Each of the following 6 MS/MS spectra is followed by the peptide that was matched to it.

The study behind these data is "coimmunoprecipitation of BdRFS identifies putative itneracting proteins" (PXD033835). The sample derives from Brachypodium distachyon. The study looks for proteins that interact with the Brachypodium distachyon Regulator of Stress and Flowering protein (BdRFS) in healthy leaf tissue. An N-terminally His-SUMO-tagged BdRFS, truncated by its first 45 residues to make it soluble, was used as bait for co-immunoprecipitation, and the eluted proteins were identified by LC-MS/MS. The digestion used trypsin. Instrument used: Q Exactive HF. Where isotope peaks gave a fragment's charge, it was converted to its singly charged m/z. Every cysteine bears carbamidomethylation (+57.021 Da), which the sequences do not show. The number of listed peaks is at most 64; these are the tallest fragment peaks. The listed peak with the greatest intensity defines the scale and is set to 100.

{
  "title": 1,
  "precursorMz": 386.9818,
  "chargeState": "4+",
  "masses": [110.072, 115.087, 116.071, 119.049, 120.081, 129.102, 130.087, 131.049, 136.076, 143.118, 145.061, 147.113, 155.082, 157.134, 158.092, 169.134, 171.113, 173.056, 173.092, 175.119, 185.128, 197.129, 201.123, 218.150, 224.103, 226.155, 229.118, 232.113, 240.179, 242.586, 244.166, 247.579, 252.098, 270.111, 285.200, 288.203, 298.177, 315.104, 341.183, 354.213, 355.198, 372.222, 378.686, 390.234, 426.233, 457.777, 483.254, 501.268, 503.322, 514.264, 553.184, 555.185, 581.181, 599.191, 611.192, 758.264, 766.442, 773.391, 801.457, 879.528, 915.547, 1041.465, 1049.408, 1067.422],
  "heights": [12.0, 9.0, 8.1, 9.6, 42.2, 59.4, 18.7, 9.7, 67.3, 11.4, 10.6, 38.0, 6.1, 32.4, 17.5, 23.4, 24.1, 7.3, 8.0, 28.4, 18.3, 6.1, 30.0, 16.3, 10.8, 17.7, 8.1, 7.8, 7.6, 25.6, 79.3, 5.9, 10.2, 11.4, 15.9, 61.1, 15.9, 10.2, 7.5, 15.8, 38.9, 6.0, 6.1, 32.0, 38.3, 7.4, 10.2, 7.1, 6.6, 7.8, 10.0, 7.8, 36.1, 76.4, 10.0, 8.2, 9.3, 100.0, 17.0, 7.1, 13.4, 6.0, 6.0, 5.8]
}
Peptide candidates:
  LKKPDPSIYITAAK (fairly confident, 90%)
PTMs: none; Molecular formula: C72H121N17O20; Precursor error: +0.5 ppm; Source protein: Haloacid dehalogenase-like hydrolase domain-containing protein (LOC100823594, A0A0Q3IDY0); Residues whose order the peaks leave open: L1-S7, T11-A12
Peaks accounted for:
- Y immonium, 136.076
- y1-H2O, 129.102
- y1, 147.113
- y4, 390.234
- y2-NH3, 201.123
- y1-NH3, 130.087
- y2, 218.150
- b7, 766.442
- b8, 879.528
- y5, 503.322
- y4-H2O, 372.222

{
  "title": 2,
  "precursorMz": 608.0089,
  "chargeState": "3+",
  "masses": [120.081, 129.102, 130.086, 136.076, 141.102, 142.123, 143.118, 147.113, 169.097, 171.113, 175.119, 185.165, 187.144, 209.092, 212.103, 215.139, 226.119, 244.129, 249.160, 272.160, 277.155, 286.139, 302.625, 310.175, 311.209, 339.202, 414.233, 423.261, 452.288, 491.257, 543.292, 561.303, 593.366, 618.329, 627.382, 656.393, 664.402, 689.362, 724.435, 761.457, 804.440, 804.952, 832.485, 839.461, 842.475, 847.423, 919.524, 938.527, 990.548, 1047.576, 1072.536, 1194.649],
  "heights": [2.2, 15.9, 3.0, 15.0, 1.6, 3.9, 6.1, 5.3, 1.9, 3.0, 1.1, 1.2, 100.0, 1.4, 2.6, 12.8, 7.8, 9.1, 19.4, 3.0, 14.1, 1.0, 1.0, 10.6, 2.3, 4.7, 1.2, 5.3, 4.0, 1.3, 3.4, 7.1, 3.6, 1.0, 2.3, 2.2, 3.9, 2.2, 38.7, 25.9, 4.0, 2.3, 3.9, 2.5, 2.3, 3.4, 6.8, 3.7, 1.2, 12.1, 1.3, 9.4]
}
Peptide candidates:
  TIGIDKFGASAPAGIIYK (confident, 99%)
PTMs: none; Molecular formula: C85H136N20O24; Precursor error: +0.7 ppm; Source protein: transketolase (LOC100837200, I1H1V5); Residues whose order the peaks leave open: T1-I2, I4-K6, G14-I15
Peaks accounted for:
- a2, 187.144
- y7, 761.457
- internal-IY-CO, 249.160
- y1-H2O, 129.102
- Y immonium, 136.076
- internal-IY, 277.155
- b2, 215.139
- y11, 1047.576
- y2, 310.175
- y12, 1194.649
- internal-DK, 244.129
- internal-PAG, 226.119
- y9, 919.524
- internal-IG-CO, 143.118
- y1, 147.113
- y3, 423.261
- internal-PAGI, 339.202
- y16^2+, 804.440
- internal-PAGII, 452.288
- y8, 832.485
- y6, 664.402
- y5, 593.366
- y1-NH3, 130.086
- internal-IG, 171.113
- b3, 272.160
- F immonium, 120.081
- internal-AP, 169.097
- internal-AP-CO, 141.102
- y10, 990.548
- internal-GIDK, 414.233
- internal-GID, 286.139

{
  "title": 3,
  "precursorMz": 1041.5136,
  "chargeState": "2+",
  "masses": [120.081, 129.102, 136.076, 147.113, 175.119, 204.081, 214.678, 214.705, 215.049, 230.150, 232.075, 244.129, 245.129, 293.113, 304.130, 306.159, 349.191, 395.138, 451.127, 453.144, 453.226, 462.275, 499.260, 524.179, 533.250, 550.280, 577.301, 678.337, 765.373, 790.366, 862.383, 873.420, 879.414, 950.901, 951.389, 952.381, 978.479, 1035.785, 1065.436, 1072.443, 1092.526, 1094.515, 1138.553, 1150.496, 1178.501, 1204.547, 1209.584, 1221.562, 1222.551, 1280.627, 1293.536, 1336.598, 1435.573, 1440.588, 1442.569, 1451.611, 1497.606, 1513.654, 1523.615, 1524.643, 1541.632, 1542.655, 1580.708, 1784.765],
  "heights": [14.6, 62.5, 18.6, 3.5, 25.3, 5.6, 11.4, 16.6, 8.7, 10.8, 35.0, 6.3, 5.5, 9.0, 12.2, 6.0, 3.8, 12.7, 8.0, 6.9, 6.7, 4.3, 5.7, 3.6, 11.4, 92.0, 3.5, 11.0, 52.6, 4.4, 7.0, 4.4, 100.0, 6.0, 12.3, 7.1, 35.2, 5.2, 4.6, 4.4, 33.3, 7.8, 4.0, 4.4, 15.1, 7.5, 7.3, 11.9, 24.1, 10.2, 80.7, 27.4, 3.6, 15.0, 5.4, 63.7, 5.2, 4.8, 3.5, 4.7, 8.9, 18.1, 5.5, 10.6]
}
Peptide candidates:
  KDAADSTLAAYQAAQDIAMK (fairly confident, 90%)
PTMs: none; Molecular formula: C88H144N24O32S; Precursor error: +1.3 ppm; Residues whose order the peaks leave open: K1-D2, A3-L8, Y11-Q15, A18-M19
Peaks accounted for:
- y1-H2O, 129.102
- Y immonium, 136.076
- y12, 1280.627
- y11, 1209.584
- b2, 244.129
- b9, 873.420
- y4, 462.275
- y10, 1138.553
- y3, 349.191
- y1, 147.113
- y5, 577.301

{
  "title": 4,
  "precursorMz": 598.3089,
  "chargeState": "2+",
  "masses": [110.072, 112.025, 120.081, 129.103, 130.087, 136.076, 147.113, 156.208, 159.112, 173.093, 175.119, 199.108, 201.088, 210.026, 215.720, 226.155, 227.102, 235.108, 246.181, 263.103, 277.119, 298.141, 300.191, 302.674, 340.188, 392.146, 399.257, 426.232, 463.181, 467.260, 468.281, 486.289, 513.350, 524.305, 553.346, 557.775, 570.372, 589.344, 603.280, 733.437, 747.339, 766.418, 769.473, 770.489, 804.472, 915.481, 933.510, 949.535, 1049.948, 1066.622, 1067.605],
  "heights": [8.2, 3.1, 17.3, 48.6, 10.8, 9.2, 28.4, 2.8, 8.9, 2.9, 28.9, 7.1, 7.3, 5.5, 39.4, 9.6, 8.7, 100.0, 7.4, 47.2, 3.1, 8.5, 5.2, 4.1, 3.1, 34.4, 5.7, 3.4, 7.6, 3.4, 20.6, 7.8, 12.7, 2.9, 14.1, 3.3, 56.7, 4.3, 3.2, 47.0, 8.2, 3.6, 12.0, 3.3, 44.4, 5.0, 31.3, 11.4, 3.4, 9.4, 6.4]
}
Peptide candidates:
  DFEAYGPIKR (confident, 99%)
PTMs: none; Molecular formula: C55H82N14O16; Precursor error: -0.1 ppm; Source protein: RRM domain-containing protein (LOC100822879, I1I596); Residues whose order the peaks leave open: D1-F2, P7-K9
Peaks accounted for:
- a2, 235.108
- y5, 570.372
- b2, 263.103
- y6, 733.437
- y7, 804.472
- b3, 392.146
- y8, 933.510
- y1, 175.119
- F immonium, 120.081
- y5-NH3, 553.346
- y4, 513.350
- Y immonium, 136.076
- b4, 463.181
- internal-EA, 201.088
- y8^2+, 467.260
- internal-FE, 277.119
- internal-EA-CO, 173.093

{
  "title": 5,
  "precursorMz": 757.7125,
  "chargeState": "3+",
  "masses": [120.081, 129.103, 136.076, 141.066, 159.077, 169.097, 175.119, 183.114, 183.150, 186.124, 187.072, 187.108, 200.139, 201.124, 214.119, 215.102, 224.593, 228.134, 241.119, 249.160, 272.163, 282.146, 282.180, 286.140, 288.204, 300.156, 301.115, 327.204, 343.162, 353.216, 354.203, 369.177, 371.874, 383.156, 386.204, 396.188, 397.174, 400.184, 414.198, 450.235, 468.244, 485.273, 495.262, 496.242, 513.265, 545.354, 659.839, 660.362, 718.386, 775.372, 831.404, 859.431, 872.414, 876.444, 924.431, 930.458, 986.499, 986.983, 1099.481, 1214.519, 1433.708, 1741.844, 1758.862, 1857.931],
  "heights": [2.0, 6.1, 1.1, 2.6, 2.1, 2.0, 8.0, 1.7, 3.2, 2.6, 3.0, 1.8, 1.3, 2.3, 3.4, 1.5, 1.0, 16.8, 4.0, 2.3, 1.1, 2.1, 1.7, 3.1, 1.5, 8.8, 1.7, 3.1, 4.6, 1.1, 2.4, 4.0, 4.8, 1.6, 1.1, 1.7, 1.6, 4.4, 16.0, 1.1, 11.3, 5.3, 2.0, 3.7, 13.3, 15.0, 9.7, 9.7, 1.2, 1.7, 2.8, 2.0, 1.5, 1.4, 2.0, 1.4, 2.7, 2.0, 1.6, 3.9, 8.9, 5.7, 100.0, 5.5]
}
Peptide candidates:
  ADLNVPLDDSQNITDDTRIR (confident, 99%)
PTMs: none; Molecular formula: C93H155N29O37; Precursor error: +0.8 ppm; Source protein: Phosphoglycerate kinase (LOC100831948, I1HI25); Residues whose order the peaks leave open: A1-D2, L7-D8, S10-I13, T14-D16, T17-R18
Peaks accounted for:
- y15, 1758.862
- internal-LN, 228.134
- b4, 414.198
- y4, 545.354
- b5, 513.265
- y11^2+, 659.839
- y12, 1433.708
- b3, 300.156
- y1, 175.119
- y15-NH3, 1741.844
- y16, 1857.931
- a5, 485.273
- internal-DLN, 343.162
- b5-NH3, 496.242
- internal-NV, 214.119
- internal-LNV, 327.204
- b2, 187.072
- y14^2+, 831.404
- y17^2+, 986.499
- internal-NV-CO, 186.124
- a2, 159.077
- b3-H2O, 282.146
- y7-NH3, 859.431
- b5-H2O, 495.262
- b4-H2O, 396.188
- b4-NH3, 397.174
- y2, 288.204
- y7, 876.444
- internal-LN-CO, 200.139
- a3, 272.163
- a4, 386.204

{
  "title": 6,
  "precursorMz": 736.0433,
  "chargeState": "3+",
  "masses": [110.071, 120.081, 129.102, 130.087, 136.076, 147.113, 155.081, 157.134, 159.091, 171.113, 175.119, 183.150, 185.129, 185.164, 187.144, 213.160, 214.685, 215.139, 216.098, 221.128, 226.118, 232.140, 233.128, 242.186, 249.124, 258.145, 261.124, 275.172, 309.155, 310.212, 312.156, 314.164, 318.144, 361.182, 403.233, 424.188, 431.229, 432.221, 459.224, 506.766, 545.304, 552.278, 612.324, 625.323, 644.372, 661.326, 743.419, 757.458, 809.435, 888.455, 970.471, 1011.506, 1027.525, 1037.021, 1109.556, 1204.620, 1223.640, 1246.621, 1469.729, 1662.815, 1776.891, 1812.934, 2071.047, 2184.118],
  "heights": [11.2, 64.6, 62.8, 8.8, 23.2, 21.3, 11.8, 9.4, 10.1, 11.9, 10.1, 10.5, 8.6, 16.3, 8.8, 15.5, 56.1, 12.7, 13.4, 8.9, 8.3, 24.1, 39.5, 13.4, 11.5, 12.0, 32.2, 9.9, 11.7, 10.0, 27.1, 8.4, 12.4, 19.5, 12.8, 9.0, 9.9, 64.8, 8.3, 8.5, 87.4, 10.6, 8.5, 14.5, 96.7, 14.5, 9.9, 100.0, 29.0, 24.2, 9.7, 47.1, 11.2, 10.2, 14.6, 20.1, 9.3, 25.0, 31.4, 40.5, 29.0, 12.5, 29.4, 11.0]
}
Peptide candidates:
  LGPYITDTVHFMNESILQK (fairly confident, 90%)
PTMs: none; Molecular formula: C100H156N24O30S; Precursor error: -2.7 ppm; Source protein: Adenylosuccinate synthetase, chloroplastic (LOC100841380, A0A0Q3J734); Residues whose order the peaks leave open: L1-G2, P3-Y4, T6-V9, F11-L17
Peaks accounted for:
- F immonium, 120.081
- y1-H2O, 129.102
- y14, 1662.815
- y10, 1246.621
- y15^2+, 888.455
- Y immonium, 136.076
- y1, 147.113
- y9, 1109.556
- a4, 403.233
- y2-NH3, 258.145
- b2, 171.113
- H immonium, 110.071
- b4, 431.229
- y2, 275.172
- y1-NH3, 130.087